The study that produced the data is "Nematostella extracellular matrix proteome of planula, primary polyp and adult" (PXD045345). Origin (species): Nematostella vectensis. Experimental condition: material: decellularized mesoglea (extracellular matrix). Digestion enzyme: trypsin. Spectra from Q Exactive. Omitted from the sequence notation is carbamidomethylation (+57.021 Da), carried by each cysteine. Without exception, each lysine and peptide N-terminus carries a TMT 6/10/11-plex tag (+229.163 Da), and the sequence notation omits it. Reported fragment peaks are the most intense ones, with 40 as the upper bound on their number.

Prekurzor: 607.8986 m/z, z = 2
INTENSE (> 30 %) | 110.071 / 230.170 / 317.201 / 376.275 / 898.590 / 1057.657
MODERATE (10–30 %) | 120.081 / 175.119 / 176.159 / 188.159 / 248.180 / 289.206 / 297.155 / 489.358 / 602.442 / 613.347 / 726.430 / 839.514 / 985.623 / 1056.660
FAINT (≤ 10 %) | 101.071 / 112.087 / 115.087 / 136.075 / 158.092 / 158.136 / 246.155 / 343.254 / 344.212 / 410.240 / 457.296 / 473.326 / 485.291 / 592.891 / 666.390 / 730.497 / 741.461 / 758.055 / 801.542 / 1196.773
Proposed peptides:
1. SPAQLLK (high, 99%)
Elemental formula: C50[13C]8H101N11[15N]2O14 | Monoisotopic mass: 1213.7800 Da | Mass error: +2.2 ppm | Bond coverage: 6 of 6 | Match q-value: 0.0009 | Order taken from the database: none
Ions assigned:
- 101.07: immonium Q
- 230.17: intact tag
- 289.21: a1
- 297.16: int. PAQ
- 317.20: b1
- 376.28: y1
- 410.24: int. PAQL
- 457.30: a3
- 485.29: b3
- 489.36: y2
- 602.44: y3
- 613.35: b4
- 726.43: b5
- 730.50: y4
- 801.54: y5
- 839.51: b6
- 898.59: y6